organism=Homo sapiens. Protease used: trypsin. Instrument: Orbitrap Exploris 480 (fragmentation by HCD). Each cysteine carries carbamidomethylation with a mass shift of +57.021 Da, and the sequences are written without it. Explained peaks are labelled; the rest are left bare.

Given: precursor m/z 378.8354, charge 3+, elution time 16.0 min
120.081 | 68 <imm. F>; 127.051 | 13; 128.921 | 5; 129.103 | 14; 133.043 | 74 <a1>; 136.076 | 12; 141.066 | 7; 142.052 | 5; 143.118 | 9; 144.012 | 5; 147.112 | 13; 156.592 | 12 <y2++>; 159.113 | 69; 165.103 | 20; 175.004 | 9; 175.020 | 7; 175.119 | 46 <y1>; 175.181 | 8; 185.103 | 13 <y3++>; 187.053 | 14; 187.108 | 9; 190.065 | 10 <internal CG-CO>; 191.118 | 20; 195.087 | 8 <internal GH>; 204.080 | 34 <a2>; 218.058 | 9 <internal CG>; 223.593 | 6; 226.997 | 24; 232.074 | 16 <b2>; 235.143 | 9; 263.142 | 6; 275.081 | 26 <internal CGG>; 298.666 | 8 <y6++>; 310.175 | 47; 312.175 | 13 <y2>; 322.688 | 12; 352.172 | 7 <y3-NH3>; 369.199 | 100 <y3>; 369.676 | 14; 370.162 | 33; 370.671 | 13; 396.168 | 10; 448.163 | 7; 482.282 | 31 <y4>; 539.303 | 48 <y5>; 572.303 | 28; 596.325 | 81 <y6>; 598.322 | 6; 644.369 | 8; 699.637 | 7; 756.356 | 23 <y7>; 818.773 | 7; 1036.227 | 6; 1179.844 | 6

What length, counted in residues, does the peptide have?
10 residues.

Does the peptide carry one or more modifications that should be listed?
No modifications to list.

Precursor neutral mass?
1133.484 Da, where the mass equals 3 times (m/z − 1.00728).

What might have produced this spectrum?
CAFCGGLGHR [99%]